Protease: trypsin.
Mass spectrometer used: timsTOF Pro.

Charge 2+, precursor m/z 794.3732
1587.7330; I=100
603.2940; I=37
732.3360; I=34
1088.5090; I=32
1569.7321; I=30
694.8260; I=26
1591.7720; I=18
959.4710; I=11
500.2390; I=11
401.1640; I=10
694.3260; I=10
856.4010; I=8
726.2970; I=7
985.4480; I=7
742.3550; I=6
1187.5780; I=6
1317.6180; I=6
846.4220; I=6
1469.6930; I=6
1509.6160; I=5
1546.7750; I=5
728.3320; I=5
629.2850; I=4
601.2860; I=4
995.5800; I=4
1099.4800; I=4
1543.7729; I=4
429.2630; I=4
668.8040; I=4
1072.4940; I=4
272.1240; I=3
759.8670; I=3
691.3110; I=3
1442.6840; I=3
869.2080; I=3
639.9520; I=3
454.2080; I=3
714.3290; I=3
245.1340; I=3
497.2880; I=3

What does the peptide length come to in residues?
It contains 15 residues.

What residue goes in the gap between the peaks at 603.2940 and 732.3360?
The spacing comes out at 129.0420. That corresponds to glutamate (E), residue mass 129.0426.

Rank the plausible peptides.
1) AEAEVENLEPAC[Carbamidomethyl]GAK - confident, 99%

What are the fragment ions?
y6	603.2940
y7 +E	732.3360
y9 +NL	959.4710
y10 +E	1088.5090
y11 +V	1187.5780
y13++ +AE	694.3260
b3 +AEA	272.1240
b4 +E	401.1640
b5 +V	500.2390
b6 +E	629.2850
b8 +NL	856.4010
b9 +E	985.4480
y7-H2O	714.3290
b7-NH3	726.2970
a6	601.2860
precursor	1587.7330

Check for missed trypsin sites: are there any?
Count: 0.

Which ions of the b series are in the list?
b3, b4, b5, b6, b8 and b9.

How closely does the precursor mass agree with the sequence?
The mass error is +4.5 ppm, as the calculated m/z is 794.3696.